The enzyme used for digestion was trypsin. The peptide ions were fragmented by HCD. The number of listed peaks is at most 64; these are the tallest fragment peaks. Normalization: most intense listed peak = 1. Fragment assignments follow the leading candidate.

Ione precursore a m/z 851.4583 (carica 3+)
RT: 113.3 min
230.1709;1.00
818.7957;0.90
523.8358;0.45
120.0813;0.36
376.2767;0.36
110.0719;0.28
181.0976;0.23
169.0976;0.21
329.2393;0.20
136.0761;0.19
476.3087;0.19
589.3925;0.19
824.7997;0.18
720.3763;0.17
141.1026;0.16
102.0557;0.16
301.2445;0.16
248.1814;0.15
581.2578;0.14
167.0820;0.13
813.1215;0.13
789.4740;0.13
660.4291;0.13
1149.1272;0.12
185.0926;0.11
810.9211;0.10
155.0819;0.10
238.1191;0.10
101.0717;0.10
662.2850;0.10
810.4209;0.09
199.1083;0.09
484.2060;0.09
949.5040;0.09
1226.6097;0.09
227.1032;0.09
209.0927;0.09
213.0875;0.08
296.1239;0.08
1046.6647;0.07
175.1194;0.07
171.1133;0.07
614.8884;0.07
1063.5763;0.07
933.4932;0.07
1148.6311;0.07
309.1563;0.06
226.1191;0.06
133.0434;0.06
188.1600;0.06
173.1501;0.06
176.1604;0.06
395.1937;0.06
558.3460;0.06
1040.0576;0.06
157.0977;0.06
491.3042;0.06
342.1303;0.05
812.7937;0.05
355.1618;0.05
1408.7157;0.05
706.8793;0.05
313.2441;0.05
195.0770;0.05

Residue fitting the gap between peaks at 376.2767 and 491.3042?
Gap 115.0275: aspartate (D), residue mass 115.0269.

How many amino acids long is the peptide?
It has 15 residues.

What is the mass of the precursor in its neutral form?
2551.353 Da, which is the difference m/z − 1.00728 multiplied by 3.

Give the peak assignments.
{"230.1709": "tag ion", "818.7957": "precursor-98^3+", "523.8358": "y(5)^2+", "120.0813": "imm. F", "376.2767": "y(1)", "181.0976": "int. PT-18", "329.2393": "b(1)", "136.0761": "imm. Y", "476.3087": "b(2)", "589.3925": "b(3)", "102.0557": "imm. E", "301.2445": "a(1)", "789.4740": "b(5)", "660.4291": "b(4)", "199.1083": "int. PT", "949.5040": "b(6)", "1226.6097": "b(8)", "1046.6647": "y(5)", "171.1133": "int. PT-28", "614.8884": "y(7)-98^2+", "1063.5763": "y(14)-98^2+", "933.4932": "y(12)-98^2+", "133.0434": "imm. C(cam)", "558.3460": "y(6)-98^2+", "1040.0576": "b(14)-98^2+", "491.3042": "y(2)", "1408.7157": "b(10)-98"}

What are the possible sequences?
  [+229.1629]-VFLAEC[+57.0215]YNLS[+79.9663]PTK[+229.1629]DK[+229.1629]: 0.99

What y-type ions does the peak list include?
y1, y2 and y5.

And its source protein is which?
NT-3 growth factor receptor (Ntrk3, Q6VNS1), residues 552 to 566.